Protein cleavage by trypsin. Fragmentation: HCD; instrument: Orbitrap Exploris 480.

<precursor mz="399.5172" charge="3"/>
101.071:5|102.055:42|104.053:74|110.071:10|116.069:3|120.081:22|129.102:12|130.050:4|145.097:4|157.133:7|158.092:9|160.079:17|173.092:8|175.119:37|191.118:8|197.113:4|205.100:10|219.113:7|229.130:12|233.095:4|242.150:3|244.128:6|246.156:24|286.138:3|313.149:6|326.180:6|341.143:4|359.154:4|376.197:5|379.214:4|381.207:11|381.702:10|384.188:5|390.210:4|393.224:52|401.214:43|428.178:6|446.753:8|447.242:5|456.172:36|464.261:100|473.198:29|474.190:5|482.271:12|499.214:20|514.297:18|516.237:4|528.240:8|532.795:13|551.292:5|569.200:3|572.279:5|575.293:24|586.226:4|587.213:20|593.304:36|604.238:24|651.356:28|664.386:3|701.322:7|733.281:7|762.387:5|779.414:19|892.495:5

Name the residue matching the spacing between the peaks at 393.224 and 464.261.
The step is 71.037; alanine (A) has residue mass 71.037 and matches it.

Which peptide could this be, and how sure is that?
  KDDNMEAFAR (almost certain)

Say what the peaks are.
[(175.119, "y1"), (246.156, "y2"), (393.224, "y3"), (197.113, "y3++"), (464.261, "y4"), (593.304, "y5"), (244.128, "b2"), (359.154, "b3"), (473.198, "b4"), (604.238, "b5"), (733.281, "b6"), (158.092, "y1-NH3"), (229.130, "y2-NH3"), (376.197, "y3-NH3"), (575.293, "y5-H2O"), (341.143, "b3-H2O"), (456.172, "b4-NH3"), (586.226, "b5-H2O"), (587.213, "b5-NH3"), (191.118, "int AF-CO"), (219.113, "int AF"), (102.055, "imm E"), (104.053, "imm M"), (120.081, "imm F")]
Likely also present: MTAIQHIPER/3 at m/z 399.21, with b2 233.095, y3 401.214, y4 514.297, y5 651.356, y6 779.414, y7 892.495